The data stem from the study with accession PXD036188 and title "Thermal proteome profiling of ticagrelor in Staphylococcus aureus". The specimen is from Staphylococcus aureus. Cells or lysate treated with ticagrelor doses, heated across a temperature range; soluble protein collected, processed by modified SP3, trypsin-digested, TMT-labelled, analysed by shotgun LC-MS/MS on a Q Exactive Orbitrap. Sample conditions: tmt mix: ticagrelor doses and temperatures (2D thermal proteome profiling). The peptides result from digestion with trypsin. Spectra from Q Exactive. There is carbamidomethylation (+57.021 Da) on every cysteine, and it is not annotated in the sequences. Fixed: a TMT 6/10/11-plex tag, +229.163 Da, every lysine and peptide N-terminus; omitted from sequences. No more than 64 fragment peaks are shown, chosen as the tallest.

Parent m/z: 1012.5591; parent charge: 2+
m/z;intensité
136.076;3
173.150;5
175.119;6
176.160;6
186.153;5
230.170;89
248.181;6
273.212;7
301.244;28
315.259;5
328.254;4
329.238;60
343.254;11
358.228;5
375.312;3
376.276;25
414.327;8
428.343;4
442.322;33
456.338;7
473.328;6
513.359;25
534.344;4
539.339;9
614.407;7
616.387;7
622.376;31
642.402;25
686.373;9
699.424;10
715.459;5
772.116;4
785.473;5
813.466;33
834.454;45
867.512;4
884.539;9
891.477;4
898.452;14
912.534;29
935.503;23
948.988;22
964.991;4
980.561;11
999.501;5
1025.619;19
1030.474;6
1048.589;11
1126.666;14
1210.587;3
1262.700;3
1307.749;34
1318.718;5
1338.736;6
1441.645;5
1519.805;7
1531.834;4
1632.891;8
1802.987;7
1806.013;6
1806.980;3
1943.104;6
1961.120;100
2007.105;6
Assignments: 376.276: y1; 539.339: y2; 686.373: y3; 898.452: y5; 999.501: y6; 329.238: b1; 442.322: b2; 513.359: b3; 642.402: b4; 699.424: b5; 813.466: b6; 912.534: b7; 1025.619: b8; 1126.666: b9; 1338.736: b11; 622.376: y3-CH4SO; 834.454: y5-CH4SO; 935.503: y6-CH4SO; 1048.589: y7-CH4SO; 1318.718: y10-CH4SO; 301.244: a1; 414.327: a2; 614.407: a4; 785.473: a6; 884.539: a7; 980.561: prec-CH4SO 2+; 136.076: immonium Y; 230.170: cleaved tag
Best hit: VIAEGNVITPDM[+15.9949]YK (prob. 0.99)
Modifications: oxidation on M12
Error: -1.4 ppm
Matched intensity: 64%
Bonds covered: 12 of 13
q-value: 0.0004
Source protein: Putative N-acetylmannosamine-6-phosphate 2-epimerase (nanE, P65516)
Location: 177-190
Precursor neutral mass: 2023.104 Da
Order not fixed by the main ion series: P10-D11